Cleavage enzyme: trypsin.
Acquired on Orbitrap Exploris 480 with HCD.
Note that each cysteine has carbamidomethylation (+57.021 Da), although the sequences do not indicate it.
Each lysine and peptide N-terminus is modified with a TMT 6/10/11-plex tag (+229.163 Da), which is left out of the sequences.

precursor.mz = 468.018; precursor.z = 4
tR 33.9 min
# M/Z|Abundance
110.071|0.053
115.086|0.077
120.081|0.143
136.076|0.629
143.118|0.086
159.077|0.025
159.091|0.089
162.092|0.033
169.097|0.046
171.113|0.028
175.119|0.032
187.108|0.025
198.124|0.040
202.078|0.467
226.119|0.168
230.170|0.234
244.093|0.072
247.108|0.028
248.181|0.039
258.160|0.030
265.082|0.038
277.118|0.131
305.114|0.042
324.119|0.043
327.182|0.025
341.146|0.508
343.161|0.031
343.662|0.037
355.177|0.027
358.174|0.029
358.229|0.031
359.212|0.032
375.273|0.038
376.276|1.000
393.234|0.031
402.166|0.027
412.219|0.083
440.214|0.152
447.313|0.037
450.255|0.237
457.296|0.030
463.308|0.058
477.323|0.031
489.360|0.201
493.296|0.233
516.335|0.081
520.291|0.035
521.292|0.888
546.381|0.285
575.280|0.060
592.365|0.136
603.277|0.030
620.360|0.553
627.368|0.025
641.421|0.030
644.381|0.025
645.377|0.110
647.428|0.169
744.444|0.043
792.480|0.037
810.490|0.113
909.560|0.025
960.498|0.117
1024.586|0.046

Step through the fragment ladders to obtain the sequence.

With a charge of 4+, the precursor at m/z 468.018 amounts to 1868.043 Da as a neutral molecule.

y series, reading in from the C-terminus, initial value water plus a proton (19.018):
y1 376.276: +357.258 = K(+229.16)
y2 489.360: +113.084 = L/I
y3 546.381: +57.021 = G
y4 647.428: +101.047 = T
y5 810.490: +163.062 = Y
y6 909.560: +99.070 = V
y7 1024.586: +115.026 = D
From the final y ion to the whole peptide (MH+): 844.46 = a gap (residues unknown)

b series, reading in from the N-terminus, initial value a proton (1.007):
b1 393.234: +392.227 = Y with the terminal +229.16
b2 450.255: +57.021 = G
b3 521.292: +71.037 = A
b4 620.360: +99.068 = V
b ion 960.498: +340.138 = a gap (residues unknown)

Joining the ladders at b 620.360 and y 1024.586: 225.11 = a gap, perhaps P + Q

These steps get as far as YGAV[225.11 Da]DVYTGLK, leaving the gaps open. Read L as L or I.

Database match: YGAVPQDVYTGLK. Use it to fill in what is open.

The gap of 225.11 is PQ, calculated 225.111.
The whole peptide comes to 1868.045 Da, against 1868.043 measured.

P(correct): 99%
Fragment assignments: 376.276 (y(1)+), 489.360 (y(2)+), 546.381 (y(3)+), 647.428 (y(4)+), 810.490 (y(5)+), 909.560 (y(6)+), 1024.586 (y(7)+), 393.234 (b(1)+), 450.255 (b(2)+), 521.292 (b(3)+), 620.360 (b(4)+), 960.498 (b(7)+), 792.480 (y(5)-H2O+), 493.296 (a(3)+), 592.365 (a(4)+), 143.118 (internal AV-CO), 159.077 (internal TG), 171.113 (internal AV), 198.124 (internal PQ-CO), 226.119 (internal PQ), 244.093 (internal QD), 341.146 (internal PQD), 343.161 (internal QDV), 440.214 (internal VPQD), 603.277 (internal PQDVY), 136.076 (imm Y), 230.170 (intact tag)